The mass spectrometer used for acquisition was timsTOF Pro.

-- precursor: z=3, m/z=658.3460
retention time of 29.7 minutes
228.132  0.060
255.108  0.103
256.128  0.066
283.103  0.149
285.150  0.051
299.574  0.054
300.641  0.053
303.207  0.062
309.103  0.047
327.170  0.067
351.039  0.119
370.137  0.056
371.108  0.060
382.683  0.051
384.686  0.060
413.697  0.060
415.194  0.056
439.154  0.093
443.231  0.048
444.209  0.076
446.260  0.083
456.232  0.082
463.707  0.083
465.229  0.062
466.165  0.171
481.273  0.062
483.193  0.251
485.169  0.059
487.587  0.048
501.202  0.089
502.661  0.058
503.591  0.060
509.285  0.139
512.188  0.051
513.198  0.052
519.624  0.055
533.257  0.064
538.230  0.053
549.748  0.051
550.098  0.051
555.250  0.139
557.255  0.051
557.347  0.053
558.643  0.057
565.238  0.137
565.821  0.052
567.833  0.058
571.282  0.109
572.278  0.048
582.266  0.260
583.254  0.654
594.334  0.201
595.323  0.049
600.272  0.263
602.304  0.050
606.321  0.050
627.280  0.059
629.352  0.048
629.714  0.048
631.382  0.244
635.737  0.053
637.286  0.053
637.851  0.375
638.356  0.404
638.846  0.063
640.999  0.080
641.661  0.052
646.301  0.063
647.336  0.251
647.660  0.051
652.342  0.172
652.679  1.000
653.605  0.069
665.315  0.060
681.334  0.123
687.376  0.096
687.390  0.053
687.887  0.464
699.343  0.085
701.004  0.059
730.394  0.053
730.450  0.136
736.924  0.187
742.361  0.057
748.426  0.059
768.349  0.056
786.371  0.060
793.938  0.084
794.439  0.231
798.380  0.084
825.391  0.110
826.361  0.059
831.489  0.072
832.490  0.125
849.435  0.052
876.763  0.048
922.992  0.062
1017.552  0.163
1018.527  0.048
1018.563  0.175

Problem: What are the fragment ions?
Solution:
* 446.260 = y4
* 631.382 = y6
* 730.450 = y7
* 831.489 = y8
* 1017.552 = y10
* 509.285 = y10(2+)
* 565.821 = y11(2+)
* 594.334 = y12(2+)
* 637.851 = y13(2+)
* 687.390 = y14(2+)
* 736.924 = y15(2+)
* 793.938 = y16(2+)
* 922.992 = y20(2+)
* 501.202 = b6
* 600.272 = b7
* 699.343 = b8
* 786.371 = b9
* 849.435 = b19(2+)
* 283.103 = b4-NH3
* 370.137 = b5-NH3
* 483.193 = b6-H2O
* 582.266 = b7-H2O
* 583.254 = b7-NH3
* 681.334 = b8-H2O
* 768.349 = b9-H2O
* 825.391 = b10-H2O
* 826.361 = b10-NH3
* 572.278 = a7
* 652.342 = p-H2O(3+)
* 652.679 = p-NH3(3+)
* 638.356 = y13(2+) iso1
* 1018.563 = y10 iso1

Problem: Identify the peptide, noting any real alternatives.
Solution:
1) QGGGSNVVSGIGETVGKLGEK (secure, 99%)

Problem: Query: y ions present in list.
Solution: y4, y6, y7, y8, y10, y11, y12, y13, y14, y15, y16 and y20.

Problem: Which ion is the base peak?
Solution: m/z 652.679 represents p-NH3(3+), namely the whole peptide after loss of ammonia.

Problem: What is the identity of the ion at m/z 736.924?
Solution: The ion observed at m/z 736.924 is y15(2+). It represents the last 15 residues (VVSGIGETVGKLGEK), charge 2+.